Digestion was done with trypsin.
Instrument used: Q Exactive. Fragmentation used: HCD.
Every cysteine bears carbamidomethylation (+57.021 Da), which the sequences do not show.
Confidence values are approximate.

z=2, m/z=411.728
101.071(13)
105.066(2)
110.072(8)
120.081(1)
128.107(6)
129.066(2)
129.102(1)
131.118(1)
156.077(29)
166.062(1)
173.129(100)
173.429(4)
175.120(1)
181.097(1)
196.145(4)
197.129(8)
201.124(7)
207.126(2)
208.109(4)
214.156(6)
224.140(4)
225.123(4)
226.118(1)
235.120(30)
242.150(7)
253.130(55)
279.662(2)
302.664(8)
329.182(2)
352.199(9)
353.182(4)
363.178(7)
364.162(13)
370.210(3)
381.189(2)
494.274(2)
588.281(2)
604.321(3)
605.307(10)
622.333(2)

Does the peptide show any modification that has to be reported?
No, none.

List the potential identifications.
SIQIQPH
Chance of being right: 0.99

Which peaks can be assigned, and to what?
101.071 [immonium Q] | 110.072 [immonium H] | 156.077 [y1] | 173.129 [a2] | 201.124 [b2] | 214.156 [internal IQ-28] | 226.118 [internal QP] | 235.120 [y2-18] | 242.150 [internal IQ] | 253.130 [y2] | 329.182 [b3] | 363.178 [y3-18] | 364.162 [y3-17] | 370.210 [internal QIQ] | 381.189 [y3] | 494.274 [y4] | 605.307 [y5-17] | 622.333 [y5]

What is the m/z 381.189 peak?
What appears at m/z 381.189 is y3, namely the last 3 residues (QPH), charge 1+.

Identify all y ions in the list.
y1, y2, y3, y4 and y5.